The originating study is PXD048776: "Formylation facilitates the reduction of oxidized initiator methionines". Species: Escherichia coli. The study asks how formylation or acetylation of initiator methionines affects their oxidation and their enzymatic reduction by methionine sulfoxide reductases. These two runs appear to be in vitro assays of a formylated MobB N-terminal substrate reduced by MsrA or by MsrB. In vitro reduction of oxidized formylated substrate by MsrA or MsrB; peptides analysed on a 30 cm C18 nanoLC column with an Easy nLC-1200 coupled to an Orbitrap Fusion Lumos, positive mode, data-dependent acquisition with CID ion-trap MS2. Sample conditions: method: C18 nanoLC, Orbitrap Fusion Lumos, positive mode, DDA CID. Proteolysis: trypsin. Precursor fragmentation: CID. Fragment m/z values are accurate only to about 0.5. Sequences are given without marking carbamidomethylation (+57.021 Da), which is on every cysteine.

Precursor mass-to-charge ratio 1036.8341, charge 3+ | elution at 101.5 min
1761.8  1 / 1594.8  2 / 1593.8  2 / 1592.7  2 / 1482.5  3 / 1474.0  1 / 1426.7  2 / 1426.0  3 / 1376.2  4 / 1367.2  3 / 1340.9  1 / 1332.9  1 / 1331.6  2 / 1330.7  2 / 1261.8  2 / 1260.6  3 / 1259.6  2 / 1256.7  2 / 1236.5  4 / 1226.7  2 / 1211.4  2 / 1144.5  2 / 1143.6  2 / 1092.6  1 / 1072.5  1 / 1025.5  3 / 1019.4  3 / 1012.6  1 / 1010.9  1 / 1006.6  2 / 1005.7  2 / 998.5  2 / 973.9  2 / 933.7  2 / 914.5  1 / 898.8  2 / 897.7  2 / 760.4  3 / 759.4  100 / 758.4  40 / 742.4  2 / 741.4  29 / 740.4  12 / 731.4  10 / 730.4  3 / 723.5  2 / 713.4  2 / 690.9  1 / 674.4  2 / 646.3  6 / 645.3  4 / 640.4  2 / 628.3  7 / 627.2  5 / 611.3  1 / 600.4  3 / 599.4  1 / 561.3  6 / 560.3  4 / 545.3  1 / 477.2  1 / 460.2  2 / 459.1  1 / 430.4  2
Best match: AANAFDVDGETAAM(+15.99)LVSVAM(+15.99)NDDQPIAVLK
Confidence in the match: 90%
Calculated mass: 3107.4791 Da | Mass error: +0.4 ppm | Matched intensity: 32% | Bond coverage: 3 of 29 | Neutral mass: 3107.480 Da | Order not fixed by the main ion series: A1-D6, V7-V16, S17-Q24, P25-K30
Assigned peaks: 640.4 [y6], 759.4 [y14++], 1260.6 [y24++]